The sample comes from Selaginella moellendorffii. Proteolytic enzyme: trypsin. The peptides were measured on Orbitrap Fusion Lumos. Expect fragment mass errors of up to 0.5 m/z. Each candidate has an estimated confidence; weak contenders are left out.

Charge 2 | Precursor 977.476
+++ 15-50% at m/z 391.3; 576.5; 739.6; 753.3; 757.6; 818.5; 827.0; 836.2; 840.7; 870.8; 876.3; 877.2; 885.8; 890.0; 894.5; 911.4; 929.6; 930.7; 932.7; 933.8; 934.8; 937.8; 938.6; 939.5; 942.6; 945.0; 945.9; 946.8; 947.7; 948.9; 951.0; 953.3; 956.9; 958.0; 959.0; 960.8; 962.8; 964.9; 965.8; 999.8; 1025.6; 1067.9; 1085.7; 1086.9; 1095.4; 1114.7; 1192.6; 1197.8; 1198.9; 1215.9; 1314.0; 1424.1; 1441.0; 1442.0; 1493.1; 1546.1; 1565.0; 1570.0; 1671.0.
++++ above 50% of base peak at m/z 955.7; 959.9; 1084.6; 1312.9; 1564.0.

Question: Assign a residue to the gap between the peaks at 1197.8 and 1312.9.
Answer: The gap equals 115.1 and corresponds to aspartate (D), which has a residue mass of 115.0.

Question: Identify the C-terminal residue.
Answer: Lysine [K].

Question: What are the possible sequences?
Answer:
#1 AIVTEQDLEDTYNAPFK [99%]

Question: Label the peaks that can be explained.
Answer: 391.3 y3; 576.5 y5; 739.6 y6; 757.6 b7; 836.2 y14(2+); 840.7 y7; 870.8 b8; 885.8 y15(2+); 955.7 y8; 956.9 y8 13C; 999.8 b9; 1084.6 y9; 1085.7 y9 13C; 1114.7 b10; 1197.8 y10; 1198.9 y10 13C; 1215.9 b11; 1312.9 y11; 1314.0 y11 13C; 1441.0 y12; 1442.0 y12 13C; 1493.1 b13; 1564.0 b14; 1565.0 b14 13C; 1570.0 y13; 1671.0 y14

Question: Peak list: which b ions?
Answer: b7, b8, b9, b10, b11, b13 and b14.

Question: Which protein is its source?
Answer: Fibronectin type III-like domain-containing protein (SELMODRAFT_112087, D8S994), residues 228 to 244 (shared; other genes: 1).